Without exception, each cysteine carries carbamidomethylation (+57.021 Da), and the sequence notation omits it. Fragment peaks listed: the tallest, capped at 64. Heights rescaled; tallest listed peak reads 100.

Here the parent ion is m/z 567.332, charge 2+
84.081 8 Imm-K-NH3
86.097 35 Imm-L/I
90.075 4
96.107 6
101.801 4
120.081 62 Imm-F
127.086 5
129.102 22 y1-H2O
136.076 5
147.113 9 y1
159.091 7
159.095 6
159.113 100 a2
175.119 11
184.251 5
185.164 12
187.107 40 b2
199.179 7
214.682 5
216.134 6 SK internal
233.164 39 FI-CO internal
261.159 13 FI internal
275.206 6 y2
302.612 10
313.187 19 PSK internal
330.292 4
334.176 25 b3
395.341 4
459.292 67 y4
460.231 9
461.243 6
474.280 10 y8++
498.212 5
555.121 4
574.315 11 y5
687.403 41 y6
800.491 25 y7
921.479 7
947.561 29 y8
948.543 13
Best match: SVFIIDPSKK - almost certain
Mods: none
Calculated mass: 1132.6492 Da
Backbone bonds with an ion: 7 of 9
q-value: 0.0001
Protein: Thioredoxin domain-containing protein (ASPBRDRAFT_44112, A0A1L9UHR9)
Position in protein: 135-144
Measured neutral mass: 1132.649 Da

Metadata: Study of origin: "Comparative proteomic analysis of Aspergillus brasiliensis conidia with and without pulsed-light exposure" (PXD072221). Sample species: Aspergillus brasiliensis CBS 101740. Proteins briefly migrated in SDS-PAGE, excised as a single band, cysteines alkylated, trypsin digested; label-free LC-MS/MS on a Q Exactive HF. Recorded for this sample: strain: CBS 101740; material: conidia; treatment: untreated control; dose: 0 J/cm2. The proteins were cleaved with trypsin. Tandem mass spectra were obtained on Q Exactive HF.